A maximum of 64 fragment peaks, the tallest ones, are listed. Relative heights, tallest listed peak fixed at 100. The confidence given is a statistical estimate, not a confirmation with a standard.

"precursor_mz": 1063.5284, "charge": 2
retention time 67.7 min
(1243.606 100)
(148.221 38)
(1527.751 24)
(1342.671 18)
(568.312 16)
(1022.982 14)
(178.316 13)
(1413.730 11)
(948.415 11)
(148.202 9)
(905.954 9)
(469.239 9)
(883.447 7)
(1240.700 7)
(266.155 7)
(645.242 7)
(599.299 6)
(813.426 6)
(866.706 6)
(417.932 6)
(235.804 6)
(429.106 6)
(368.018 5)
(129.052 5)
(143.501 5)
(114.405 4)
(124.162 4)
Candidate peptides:
1) SLDPSVNAVPVVEAEDDEIK (0.90)
PTMs: none
Precursor error: -0.2 ppm
Bonds covered: 5 of 19
Stretches of unproven order: S1-D3, P4-V6, N7-A8, P10-V12, E13-K20
Fragment matches: 469.239 int(PSVNA) | 568.312 int(PSVNAV) | 599.299 b6 | 883.447 b9 | 905.954 y17(2+) | 948.415 y8 | 1243.606 y11 | 1342.671 y12 | 1527.751 y14

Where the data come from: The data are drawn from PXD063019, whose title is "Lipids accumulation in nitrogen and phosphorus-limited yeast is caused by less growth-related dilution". The study covers Yarrowia lipolytica and Rhodotorula toruloides. The sample: strain: IFO0880; material: cells; method: label-free data-dependent acquisition, Orbitrap Fusion Lumos. Digestion was done with trypsin. Fragmented using HCD.